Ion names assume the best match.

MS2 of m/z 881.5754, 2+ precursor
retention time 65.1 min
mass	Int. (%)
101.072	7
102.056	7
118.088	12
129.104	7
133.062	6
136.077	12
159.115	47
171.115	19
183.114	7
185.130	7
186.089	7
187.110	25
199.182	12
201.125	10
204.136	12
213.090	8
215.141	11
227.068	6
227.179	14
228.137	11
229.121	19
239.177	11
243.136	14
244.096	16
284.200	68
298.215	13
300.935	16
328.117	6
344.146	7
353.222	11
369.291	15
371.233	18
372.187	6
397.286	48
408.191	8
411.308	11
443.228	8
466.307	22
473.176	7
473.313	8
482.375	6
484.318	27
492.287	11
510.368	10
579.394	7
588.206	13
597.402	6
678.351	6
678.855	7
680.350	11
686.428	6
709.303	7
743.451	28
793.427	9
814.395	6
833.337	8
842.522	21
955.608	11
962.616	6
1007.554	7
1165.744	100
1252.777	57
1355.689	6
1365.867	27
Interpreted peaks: y(2) at 204.136 | y(5) at 473.313 | y(8) at 686.428 | y(9) at 743.451 | y(10) at 842.522 | y(11) at 955.608 | y(13) at 1165.744 | y(14) at 1252.777 | y(15) at 1365.867 | b(2) at 171.115 | b(3) at 284.200 | b(4) at 397.286 | b(5) at 510.368 | b(6) at 597.402 | y(1)-H2O at 129.104 | y(2)-NH3 at 187.110 | b(6)-H2O at 579.394 | a(4) at 369.291 | a(5) at 482.375 | int. LS-H2O at 183.114 | int. AI at 185.130 | int. II-CO at 199.182 | int. LS at 201.125 | int. II at 227.179 | int. AII at 298.215
Possible peptides: {"VAIILSPIIVGGGVGLVGK": "confident"}
Mods: none
Formula: C83H148N20O21
Calculated monoisotopic mass: 1761.1128 Da
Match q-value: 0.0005
Peptide ends: one end was not made by the enzyme

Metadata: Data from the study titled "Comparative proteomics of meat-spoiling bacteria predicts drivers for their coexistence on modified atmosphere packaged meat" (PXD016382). Sample conditions: material: bacterial cells; medium: meat simulation medium; time: exponential growth phase. Protein digestion was performed with trypsin. The mass spectrometer used was Q Exactive HF-X, with HCD as the fragmentation method.